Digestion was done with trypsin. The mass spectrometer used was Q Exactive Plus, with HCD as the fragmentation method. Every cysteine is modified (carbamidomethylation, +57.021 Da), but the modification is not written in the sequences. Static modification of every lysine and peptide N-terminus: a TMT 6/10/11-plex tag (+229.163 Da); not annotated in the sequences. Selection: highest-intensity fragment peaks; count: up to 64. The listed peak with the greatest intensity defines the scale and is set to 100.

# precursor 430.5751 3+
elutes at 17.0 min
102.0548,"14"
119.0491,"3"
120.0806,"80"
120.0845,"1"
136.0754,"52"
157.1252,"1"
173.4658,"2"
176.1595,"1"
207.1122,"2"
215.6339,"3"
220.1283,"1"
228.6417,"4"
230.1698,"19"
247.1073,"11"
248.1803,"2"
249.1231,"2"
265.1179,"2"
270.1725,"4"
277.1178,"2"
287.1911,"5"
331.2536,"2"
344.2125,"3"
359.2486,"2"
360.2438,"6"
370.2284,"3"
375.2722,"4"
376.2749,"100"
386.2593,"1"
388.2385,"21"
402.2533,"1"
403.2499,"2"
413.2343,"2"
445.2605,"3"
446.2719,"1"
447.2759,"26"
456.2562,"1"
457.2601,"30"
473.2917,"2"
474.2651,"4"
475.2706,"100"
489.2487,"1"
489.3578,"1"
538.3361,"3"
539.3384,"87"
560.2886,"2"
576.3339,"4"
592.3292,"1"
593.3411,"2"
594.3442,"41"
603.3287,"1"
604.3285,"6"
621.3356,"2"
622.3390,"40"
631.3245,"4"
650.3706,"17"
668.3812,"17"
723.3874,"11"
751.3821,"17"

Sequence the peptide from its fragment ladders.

Precursor neutral mass is 1288.703 Da (m/z 430.5751, charge state 3+).

With water plus a proton (19.018) as the starting point, the y ladder from the C-terminus reads:
y1 376.2749: +357.2571 = K(+229.16)
y2 539.3384: +163.0635 = Y
y3 668.3812: +129.0428 = E
Taking the last y ion from MH+ leaves 621.33 = residues left unassigned

The b-ion series, read from the N-terminus, with a start of 1.007 (one proton):
b1 287.1911: +286.1838 = G with the terminal +229.16
b2 388.2385: +101.0474 = T
b3 475.2706: +87.0321 = S
b4 622.3390: +147.0684 = F
b5 751.3821: +129.0431 = E
Whole peptide (MH+, less water) minus the last b ion: 520.32 = a gap (could be K(+229.16) + Y, in either order)

Record: peptide GTSFEYK, matched; mass 1288.707 Da, calculated.

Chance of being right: 99%
Peak annotations: 376.2749 y1; 539.3384 y2; 270.1725 y2++; 668.3812 y3; 287.1911 b1; 388.2385 b2; 475.2706 b3; 622.3390 b4; 751.3821 b5; 359.2486 y1-NH3; 650.3706 y3-H2O; 370.2284 b2-H2O; 457.2601 b3-H2O; 604.3285 b4-H2O; 360.2438 a2; 447.2759 a3; 594.3442 a4; 723.3874 a5; 249.1231 int FE-CO; 277.1178 int FE; 102.0548 imm(E); 120.0806 imm(F); 136.0754 imm(Y); 230.1698 cleaved tag